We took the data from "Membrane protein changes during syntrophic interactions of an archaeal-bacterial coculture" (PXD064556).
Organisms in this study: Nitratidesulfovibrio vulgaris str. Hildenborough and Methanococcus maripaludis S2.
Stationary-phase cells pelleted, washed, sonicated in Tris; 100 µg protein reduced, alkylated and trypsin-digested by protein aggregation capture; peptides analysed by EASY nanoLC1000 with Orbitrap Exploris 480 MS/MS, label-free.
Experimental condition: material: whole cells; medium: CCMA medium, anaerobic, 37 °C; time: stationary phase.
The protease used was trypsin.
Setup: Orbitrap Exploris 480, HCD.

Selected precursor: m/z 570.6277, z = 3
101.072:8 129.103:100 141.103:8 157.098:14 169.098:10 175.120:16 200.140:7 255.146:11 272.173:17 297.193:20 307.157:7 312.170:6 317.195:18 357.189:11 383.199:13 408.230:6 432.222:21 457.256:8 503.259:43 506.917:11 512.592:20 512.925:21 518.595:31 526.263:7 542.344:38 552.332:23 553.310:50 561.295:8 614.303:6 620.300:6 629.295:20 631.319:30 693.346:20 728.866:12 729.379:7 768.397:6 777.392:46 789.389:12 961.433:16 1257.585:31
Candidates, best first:
  GVPAKPAQGDGTQADAAR: 0.99
Elemental formula: C70H116N24O26; Calculated monoisotopic mass: 1708.8493 Da; Mass error: +7.0 ppm; Explained intensity: 64%; Neutral mass: 1708.861 Da; Order taken from the database: G1-V2, P6-Q8, G9-D10, G11-T12
Marked peaks:
101.072 8 Imm-Q
129.103 100 a2
141.103 8 int. PA-CO
157.098 14 b2
169.098 10 int. PA
175.120 16 y1
200.140 7 int. AK
255.146 11 ?
272.173 17 ?
297.193 20 int. PAK
307.157 7 y6-H2O++
312.170 6 ?
317.195 18 y3
357.189 11 ?
383.199 13 ?
408.230 6 ?
432.222 21 y4
457.256 8 ?
503.259 43 y5
506.917 11 ?
512.592 20 ?
512.925 21 ?
518.595 31 y16+++
526.263 7 ?
542.344 38 ?
552.332 23 ?
553.310 50 ?
561.295 8 ?
614.303 6 ?
620.300 6 ?
629.295 20 y13++
631.319 30 y6
693.346 20 y14++
728.866 12 y15++
729.379 7 ?
768.397 6 ?
777.392 46 y16++
789.389 12 y8
961.433 16 y10
1257.585 31 y13